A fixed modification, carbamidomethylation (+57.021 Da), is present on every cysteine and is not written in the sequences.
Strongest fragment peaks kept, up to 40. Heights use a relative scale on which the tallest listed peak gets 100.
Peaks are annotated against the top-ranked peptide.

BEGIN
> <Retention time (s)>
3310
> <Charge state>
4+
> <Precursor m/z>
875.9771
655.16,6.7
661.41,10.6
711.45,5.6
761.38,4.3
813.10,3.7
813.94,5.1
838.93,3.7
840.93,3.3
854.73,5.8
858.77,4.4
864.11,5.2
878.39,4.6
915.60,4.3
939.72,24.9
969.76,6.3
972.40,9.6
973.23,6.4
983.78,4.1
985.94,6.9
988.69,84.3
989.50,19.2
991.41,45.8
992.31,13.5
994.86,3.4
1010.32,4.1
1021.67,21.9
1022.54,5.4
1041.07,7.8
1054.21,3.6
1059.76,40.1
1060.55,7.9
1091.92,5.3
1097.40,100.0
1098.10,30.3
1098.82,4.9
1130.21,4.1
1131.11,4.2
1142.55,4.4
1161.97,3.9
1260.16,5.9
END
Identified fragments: y18++ 991.41, y18+++ 661.41, y20++ +IV 1097.40, y27+++ 988.69, y28+++ +V 1021.67
Likeliest peptide: LVLNVGYSHPVEIVPEEGIEIEVPSQTKVVVK [highly likely, 90%]
Calculated monoisotopic mass: 3499.9178 Da; Matched intensity: 48%; Bond coverage: 4 of 31; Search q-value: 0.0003; Protein match: Large ribosomal subunit protein uL6 (rplF, P46898); Precursor neutral mass: 3499.879 Da; Order not shown by the fragments: L1-N4, G6-E12, I13-V14, P15-K32

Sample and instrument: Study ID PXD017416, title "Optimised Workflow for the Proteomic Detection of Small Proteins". The origin of the sample is Bacillus subtilis subsp. subtilis str. 168. Recorded for this sample: strain: 168 trp+; material: cells (intracellular proteins); extract: Arg-C digest; method: LTQ Orbitrap Elite, CID. Ion dissociation was performed by CID. Fragment masses are of low resolution, good to about 0.5 m/z.